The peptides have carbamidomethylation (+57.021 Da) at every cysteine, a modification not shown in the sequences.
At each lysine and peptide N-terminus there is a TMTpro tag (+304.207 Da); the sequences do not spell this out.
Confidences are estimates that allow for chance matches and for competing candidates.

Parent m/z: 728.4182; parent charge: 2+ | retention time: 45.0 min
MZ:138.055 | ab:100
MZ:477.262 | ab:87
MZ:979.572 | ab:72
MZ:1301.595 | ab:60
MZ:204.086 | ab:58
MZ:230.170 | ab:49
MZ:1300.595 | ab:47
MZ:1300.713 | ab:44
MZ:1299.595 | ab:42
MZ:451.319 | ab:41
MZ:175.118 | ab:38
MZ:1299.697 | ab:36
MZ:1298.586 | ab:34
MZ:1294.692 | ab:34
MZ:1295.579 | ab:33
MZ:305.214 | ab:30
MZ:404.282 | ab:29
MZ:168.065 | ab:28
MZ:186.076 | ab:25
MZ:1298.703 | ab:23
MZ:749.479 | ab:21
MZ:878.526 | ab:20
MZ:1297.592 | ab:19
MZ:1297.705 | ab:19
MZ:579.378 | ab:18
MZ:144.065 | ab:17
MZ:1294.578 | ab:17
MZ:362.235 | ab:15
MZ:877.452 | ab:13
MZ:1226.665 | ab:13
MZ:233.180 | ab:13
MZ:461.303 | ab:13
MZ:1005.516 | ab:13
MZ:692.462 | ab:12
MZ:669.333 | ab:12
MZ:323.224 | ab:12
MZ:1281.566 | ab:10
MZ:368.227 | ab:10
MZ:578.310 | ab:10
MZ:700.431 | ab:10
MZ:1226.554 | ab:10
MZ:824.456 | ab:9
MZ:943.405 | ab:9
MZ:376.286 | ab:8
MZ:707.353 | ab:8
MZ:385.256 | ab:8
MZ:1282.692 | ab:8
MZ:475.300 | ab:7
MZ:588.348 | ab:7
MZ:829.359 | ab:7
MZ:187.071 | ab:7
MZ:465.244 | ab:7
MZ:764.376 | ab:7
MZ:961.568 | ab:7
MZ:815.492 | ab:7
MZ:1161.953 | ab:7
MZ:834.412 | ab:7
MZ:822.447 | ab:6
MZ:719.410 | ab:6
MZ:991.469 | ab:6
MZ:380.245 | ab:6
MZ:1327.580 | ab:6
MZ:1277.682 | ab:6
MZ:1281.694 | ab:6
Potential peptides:
1. GN(+0.98)TEGLQK, 0.99
Mass error: -0.5 ppm
Bonds covered: 7 of 7
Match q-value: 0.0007
From protein: Apolipoprotein A-IV (APOA4, P06727)
Protein's organism: Homo sapiens
Annotation: cleaved tag 305.214; b1 362.235; y1 451.319; b2 477.262; b3 578.310; y2 579.378; y3 692.462; b4 707.353; precursor-H2O^2+ 719.410; y4 749.479; b5 764.376; b6 877.452; y5 878.526; y6-H2O 961.568; y6 979.572; b7 1005.516

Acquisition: The sample was taken from Homo sapiens. The proteins underwent trypsin digestion. Instrument and fragmentation method: Orbitrap Exploris 480, HCD.